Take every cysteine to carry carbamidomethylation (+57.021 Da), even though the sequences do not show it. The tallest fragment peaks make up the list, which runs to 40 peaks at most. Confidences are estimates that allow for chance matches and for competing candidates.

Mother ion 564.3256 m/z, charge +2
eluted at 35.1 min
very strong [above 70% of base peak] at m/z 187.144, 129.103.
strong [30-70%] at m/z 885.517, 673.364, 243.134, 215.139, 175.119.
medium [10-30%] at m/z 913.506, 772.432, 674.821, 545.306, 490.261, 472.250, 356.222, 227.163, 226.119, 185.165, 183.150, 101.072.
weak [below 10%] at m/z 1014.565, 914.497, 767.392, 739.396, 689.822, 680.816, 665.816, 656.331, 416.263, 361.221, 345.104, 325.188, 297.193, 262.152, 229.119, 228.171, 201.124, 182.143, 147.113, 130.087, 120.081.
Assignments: 175.119 y1+ +R, 416.263 y3+ +QI, 545.306 y4+ +E, 673.364 y5+ +Q, 772.432 y6+ +V, 885.517 y7+ +L, 1014.565 y8+ +E, 243.134 b2+ +LE, 356.222 b3+ +L, 215.139 a2+, 101.072 imm. Q
Peptide candidates:
1. LELVQEQIR [99%]
Modified residues: none
Elemental formula: C49H86N14O16
Theoretical neutral mass: 1126.6346 Da
Precursor mass error: +1.8 ppm
Intensity explained: 41%
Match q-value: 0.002
Order taken from the database: Q7-I8

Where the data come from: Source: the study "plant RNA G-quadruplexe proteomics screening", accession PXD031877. The sample originates from Arabidopsis thaliana. Recorded for this sample: material: 7-day-old seedling lysate. Digested with trypsin. Instrument = Q Exactive HF-X.